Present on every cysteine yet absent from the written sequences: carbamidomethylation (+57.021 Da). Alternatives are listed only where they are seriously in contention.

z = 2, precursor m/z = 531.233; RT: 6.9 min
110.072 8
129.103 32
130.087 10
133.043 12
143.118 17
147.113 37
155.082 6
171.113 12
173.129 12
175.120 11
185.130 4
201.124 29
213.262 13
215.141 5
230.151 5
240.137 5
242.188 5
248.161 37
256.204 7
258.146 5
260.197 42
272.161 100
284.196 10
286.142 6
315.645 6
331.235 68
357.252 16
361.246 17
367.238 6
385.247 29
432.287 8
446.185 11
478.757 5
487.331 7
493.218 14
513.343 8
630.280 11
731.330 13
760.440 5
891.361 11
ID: GLCTHGTCR
Assignment confidence: very strong
Bonds covered: 5 of 8
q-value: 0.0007
Labelled peaks: 143.118: a2; 493.218: y4; 731.330: y6; 171.113: b2; 133.043: C(cam) immonium; 891.361: y7; 630.280: y5; 446.185: y7²⁺; 175.120: y1; 110.072: H immonium; 315.645: y5²⁺

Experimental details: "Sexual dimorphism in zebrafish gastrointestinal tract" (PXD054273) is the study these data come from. Derived from Danio rerio. Proteins were subjected to digestion with trypsin. The instrument in this experiment was Q Exactive HF; ions were fragmented by HCD.